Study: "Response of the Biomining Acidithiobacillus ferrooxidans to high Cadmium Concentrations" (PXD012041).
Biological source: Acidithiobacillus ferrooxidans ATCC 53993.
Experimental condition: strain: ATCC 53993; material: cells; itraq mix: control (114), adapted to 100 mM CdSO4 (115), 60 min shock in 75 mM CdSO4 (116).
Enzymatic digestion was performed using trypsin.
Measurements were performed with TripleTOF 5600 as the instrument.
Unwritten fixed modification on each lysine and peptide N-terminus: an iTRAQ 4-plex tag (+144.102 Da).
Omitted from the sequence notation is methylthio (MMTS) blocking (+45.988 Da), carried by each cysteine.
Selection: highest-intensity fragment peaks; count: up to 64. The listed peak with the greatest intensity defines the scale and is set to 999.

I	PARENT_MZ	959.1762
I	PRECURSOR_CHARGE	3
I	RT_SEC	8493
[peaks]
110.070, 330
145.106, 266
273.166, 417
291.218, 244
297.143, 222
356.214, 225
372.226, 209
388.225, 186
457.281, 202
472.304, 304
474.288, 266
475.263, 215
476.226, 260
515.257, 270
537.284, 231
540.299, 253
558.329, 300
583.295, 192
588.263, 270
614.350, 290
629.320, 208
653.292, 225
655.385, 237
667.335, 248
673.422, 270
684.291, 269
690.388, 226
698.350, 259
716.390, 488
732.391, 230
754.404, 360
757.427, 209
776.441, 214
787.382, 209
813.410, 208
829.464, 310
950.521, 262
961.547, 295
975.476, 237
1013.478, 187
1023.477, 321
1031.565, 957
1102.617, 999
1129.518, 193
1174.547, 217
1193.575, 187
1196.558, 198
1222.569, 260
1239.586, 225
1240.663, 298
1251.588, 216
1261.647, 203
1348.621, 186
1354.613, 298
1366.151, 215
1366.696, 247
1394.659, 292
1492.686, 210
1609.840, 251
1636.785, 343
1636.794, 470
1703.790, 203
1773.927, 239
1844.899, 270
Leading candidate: QVLEHNRDEEIEHAAMILEWLR - fairly high, 90%
Mods: only the fixed ones
Mass error: +17.3 ppm
Explained intensity: 27%
Bond coverage: 7 of 21
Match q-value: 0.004
Taxon: Acidithiobacillus ferrooxidans
Ion assignments:
474.288 y3
1031.565 y8
1102.617 y9
273.166 b1
614.350 b4
1394.659 b10
1636.794 b12
1844.899 b14
732.391 y12-H2O++
356.214 int(ILE)
110.070 imm(H)